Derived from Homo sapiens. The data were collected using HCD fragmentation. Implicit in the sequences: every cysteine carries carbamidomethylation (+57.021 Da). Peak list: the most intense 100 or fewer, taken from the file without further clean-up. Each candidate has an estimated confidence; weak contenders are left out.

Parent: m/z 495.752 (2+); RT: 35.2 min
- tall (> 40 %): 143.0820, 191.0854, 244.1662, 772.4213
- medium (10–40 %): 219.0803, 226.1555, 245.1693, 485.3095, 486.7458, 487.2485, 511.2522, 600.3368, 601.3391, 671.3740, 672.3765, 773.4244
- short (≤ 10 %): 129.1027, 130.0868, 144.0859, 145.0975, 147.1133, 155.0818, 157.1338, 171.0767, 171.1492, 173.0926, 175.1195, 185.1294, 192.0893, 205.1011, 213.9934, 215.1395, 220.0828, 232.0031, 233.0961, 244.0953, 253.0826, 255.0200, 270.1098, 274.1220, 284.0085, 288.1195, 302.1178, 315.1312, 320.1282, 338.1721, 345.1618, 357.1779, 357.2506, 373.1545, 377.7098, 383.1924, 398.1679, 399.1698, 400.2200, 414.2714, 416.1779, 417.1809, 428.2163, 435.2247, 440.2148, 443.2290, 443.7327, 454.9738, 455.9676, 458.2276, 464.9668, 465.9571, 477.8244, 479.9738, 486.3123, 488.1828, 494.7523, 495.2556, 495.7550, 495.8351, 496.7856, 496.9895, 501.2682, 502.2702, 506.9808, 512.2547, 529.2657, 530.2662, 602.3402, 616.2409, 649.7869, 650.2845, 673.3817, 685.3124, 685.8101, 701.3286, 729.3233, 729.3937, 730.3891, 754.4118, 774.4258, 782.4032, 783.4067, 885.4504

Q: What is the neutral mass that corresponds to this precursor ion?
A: Neutral mass = 2 × (m/z − 1.00728) = 989.489 Da.

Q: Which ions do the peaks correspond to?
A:
mz,ion
147.1133,y1
244.1662,y2
357.2506,y3
414.2714,y4
485.3095,y5
600.3368,y6
671.3740,y7
772.4213,y8
219.0803,b2
320.1282,b3
129.1027,y1-H2O
130.0868,y1-NH3
226.1555,y2-H2O
754.4118,y8-H2O
377.7098,y8-H2O++
885.4504,y9-H2O
443.2290,y9-H2O++
302.1178,b3-H2O
373.1545,b4-H2O
488.1828,b5-H2O
616.2409,b7-H2O
729.3233,b8-H2O
191.0854,a2
486.7458,precursor-H2O++
495.7550,precursor++
145.0975,internal-TA-CO
155.0818,internal-TA-H2O
173.0926,internal-TA
205.1011,internal-MT-CO
233.0961,internal-MT
244.0953,internal-DAG
270.1098,internal-TAD-H2O
288.1195,internal-TAD
315.1312,internal-ADAG
357.1779,internal-DAGL
192.0893,a2 M+1
220.0828,b2 M+1
245.1693,y2 M+1
443.7327,y9-H2O++ M+1
486.3123,y5 M+1
487.2485,precursor-H2O++ M+1
601.3391,y6 M+1
602.3402,y6 M+2
672.3765,y7 M+1
673.3817,y7 M+2
773.4244,y8 M+1
774.4258,y8 M+2

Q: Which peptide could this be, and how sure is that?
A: SMTADAGLPK [99%]

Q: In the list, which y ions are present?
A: y1, y2, y3, y4, y5, y6, y7 and y8.